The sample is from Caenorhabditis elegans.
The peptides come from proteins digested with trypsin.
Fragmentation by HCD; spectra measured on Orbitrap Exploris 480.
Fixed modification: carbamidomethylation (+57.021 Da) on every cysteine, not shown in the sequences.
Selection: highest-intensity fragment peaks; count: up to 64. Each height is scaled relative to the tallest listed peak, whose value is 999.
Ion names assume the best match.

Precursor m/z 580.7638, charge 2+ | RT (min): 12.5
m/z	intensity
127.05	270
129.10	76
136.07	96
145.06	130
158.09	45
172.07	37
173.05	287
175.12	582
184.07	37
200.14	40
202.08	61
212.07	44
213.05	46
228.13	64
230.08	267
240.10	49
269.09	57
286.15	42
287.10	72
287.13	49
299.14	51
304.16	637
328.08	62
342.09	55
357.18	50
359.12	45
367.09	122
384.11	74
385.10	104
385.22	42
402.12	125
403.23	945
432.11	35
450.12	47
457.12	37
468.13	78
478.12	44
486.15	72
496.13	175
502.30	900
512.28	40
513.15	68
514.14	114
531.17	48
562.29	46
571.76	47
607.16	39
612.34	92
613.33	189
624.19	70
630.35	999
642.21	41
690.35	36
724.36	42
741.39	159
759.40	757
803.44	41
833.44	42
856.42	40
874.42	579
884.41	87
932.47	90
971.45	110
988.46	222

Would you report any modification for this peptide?
Negative.

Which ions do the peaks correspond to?
175.12 [y(1) +R], 304.16 [y(2) +E], 403.23 [y(3) +V], 502.30 [y(4) +V], 630.35 [y(5) +Q], 759.40 [y(6) +E], 874.42 [y(7) +D], 988.46 [y(8) +N], 173.05 [b(2) +GD], 287.10 [b(3) +N], 402.12 [b(4) +D], 531.17 [b(5) +E], 158.09 [y(1)-NH3], 286.15 [y(2)-H2O], 287.13 [y(2)-NH3], 385.22 [y(3)-H2O], 612.34 [y(5)-H2O], 613.33 [y(5)-NH3], 741.39 [y(6)-H2O], 971.45 [y(8)-NH3], 269.09 [b(3)-H2O], 384.11 [b(4)-H2O], 385.10 [b(4)-NH3], 513.15 [b(5)-H2O], 514.14 [b(5)-NH3], 145.06 [a(2)], 571.76 [precursor-H2O^2], 200.14 [internal QV-CO], 202.08 [internal DN-CO], 228.13 [internal QV], 230.08 [internal DN], 357.18 [internal EQV], 359.12 [internal NDE]

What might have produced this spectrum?
GDNDEQVVER (prob. 99%)

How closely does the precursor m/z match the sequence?
The theoretical value, m/z 580.7625, yields a relative error of +2.2 ppm.

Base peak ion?
That's y(5) at m/z 630.35, in other words the last 5 residues (QVVER), charge 1+.